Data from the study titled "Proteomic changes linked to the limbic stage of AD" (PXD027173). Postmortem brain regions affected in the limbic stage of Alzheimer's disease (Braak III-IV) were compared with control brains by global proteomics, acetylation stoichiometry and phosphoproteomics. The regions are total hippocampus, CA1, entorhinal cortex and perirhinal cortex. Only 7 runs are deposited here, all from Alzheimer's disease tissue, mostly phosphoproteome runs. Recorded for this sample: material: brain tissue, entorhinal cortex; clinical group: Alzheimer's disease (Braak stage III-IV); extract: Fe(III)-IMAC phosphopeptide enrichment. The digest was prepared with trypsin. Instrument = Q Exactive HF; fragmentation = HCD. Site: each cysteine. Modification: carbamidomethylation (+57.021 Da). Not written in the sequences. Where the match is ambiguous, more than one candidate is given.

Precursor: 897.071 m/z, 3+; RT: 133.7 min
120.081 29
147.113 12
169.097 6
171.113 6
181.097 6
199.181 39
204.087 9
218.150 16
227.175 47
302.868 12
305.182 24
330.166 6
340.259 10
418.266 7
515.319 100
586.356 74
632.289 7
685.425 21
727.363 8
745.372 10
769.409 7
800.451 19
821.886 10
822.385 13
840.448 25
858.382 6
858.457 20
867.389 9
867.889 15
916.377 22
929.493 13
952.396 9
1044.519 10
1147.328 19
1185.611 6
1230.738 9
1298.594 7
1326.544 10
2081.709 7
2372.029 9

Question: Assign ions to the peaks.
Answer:
  147.113 y1 +K
  218.150 y2 +A
  305.182 y3 +S
  418.266 y4 +L
  515.319 y5 +P
  586.356 y6 +A
  685.425 y7 +V
  800.451 y8 +D
  929.493 y9 +E
  1044.519 y10 +D
  1326.544 y12 +S[+79.9663]D
  916.377 y16^2+
  227.175 b2 +LI
  340.259 b3 +L
  858.457 b9
  867.389 y16-H3PO4^2+
  769.409 b8-H2O
  840.448 b9-H2O
  1185.611 b12-H2O
  199.181 a2
  169.097 internal AP
  171.113 internal VA
  330.166 internal LTD
  120.081 imm. F
  867.889 y16-H3PO4^2+ 13C

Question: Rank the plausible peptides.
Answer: LILTDSGSAPTFCS[+79.9663]DDEDVAPLSAK (0.95)

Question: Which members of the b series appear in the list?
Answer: b2, b3 and b9.

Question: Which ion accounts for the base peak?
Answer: m/z 515.319, ion y5, the last 5 residues (PLSAK), charge 1+.

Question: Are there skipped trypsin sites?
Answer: No missed sites.